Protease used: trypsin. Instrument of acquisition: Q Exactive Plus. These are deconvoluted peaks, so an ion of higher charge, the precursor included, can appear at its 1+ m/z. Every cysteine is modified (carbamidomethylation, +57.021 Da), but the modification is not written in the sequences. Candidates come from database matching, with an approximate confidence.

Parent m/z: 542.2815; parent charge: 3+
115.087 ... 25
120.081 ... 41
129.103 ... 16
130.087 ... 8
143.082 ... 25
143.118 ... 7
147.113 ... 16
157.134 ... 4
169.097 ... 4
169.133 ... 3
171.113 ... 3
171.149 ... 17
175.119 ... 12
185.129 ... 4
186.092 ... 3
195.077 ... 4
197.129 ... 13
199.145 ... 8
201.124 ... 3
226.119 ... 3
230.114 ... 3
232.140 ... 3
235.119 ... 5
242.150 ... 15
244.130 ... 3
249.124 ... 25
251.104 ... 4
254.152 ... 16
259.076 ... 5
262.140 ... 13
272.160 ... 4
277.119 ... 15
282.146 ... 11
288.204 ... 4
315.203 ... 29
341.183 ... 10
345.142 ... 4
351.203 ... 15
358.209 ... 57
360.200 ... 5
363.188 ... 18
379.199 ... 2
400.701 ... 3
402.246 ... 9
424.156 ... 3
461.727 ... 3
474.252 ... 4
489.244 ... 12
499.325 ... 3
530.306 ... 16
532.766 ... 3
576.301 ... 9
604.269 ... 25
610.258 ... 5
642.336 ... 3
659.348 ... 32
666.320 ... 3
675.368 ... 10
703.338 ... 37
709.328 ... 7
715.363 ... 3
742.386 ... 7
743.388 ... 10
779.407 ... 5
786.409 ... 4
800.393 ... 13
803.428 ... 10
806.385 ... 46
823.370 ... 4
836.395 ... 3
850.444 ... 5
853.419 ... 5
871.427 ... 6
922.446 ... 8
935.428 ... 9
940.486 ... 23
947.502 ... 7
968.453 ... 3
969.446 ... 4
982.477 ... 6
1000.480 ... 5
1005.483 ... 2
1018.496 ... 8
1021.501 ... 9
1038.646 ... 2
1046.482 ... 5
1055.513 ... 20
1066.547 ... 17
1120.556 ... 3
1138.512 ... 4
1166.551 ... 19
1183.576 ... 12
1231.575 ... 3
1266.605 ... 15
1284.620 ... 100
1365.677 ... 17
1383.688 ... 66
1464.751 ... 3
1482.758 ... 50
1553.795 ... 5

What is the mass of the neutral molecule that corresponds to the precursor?
Neutral mass = 3 × (m/z − 1.00728) = 1623.823 Da.

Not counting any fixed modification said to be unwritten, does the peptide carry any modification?
None to report.

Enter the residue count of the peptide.
It contains 15 residues.

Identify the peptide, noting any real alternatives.
AAVVTQDHQVNVTDK
Probability: 0.99

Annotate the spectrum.
1284.62 = y11, 1383.69 = y12, 1482.76 = y13, 143.08 = b2, 115.09 = a2, 940.49 = y8, 1055.51 = y9, 1166.55 = y10-NH3, 363.19 = y3, 1365.68 = y12-H2O, 129.10 = y1-H2O, 147.11 = y1, 242.15 = b3, 1266.61 = y11-H2O, 262.14 = y2, 1183.58 = y10, 675.37 = y6, 803.43 = y7, 576.30 = y5, 130.09 = y1-NH3, 1553.80 = y14, 345.14 = TQD internal, 244.13 = y2-H2O, 1464.75 = y13-H2O

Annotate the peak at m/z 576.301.
Peak m/z 576.301 -> y5: the last 5 residues (NVTDK), charge 1+.